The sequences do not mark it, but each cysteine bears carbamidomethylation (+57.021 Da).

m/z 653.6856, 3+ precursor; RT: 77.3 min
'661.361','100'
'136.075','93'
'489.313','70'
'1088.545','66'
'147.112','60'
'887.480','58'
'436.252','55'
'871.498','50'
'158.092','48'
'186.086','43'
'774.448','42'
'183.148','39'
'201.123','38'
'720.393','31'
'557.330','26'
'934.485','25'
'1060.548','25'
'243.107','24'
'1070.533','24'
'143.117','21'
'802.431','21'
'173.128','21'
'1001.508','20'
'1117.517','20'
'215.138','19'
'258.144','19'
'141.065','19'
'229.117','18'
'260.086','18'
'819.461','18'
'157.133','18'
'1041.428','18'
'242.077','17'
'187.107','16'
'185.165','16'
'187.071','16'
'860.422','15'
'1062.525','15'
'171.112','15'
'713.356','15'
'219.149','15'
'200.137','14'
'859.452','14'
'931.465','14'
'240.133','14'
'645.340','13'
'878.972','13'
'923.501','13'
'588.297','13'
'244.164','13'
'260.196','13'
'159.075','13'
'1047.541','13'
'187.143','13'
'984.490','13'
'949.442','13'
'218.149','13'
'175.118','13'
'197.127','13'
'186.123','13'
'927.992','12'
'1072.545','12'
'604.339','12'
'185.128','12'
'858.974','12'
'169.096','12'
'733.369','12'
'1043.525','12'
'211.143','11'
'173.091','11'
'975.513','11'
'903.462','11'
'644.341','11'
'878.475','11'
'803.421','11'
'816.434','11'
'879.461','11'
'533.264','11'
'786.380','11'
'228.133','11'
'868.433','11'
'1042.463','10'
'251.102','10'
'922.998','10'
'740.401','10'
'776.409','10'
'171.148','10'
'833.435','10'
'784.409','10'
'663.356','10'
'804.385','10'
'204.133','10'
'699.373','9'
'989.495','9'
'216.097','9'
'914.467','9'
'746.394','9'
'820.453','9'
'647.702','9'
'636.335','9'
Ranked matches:
1) NAGILRDFGGSPIGN(deam)SRVK [secure]
Calculated monoisotopic mass: 1958.0334 Da; Error: +0.8 ppm; Matched intensity: 39%; Backbone bonds with an ion: 12 of 18; Measured neutral mass: 1958.035 Da; Order taken from the database: L5-D7, F8-G10, S16-V18
Annotation:
147.112  y1
158.092  a2
186.086  b2
242.077  internal GN(deam)S-H2O
243.107  b3
260.086  internal GN(deam)S
436.252  y8++
489.313  y4
604.339  y5
661.361  y6
740.401  b7
774.448  y7
802.431  y15++
858.974  y16++
871.498  y8
878.475  y17-H2O++
878.972  y17-NH3++
922.998  y18++
923.501  y18++ isotope
984.490  b10-NH3
1001.508  b10
1060.548  a11
1070.533  b11-H2O
1088.545  b11

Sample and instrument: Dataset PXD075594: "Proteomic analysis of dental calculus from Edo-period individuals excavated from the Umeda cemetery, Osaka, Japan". Sample details: organism: Homo sapiens; material: dental calculus (archaeological). Cleaved with trypsin. Data were collected with HCD fragmentation on Q Exactive Plus.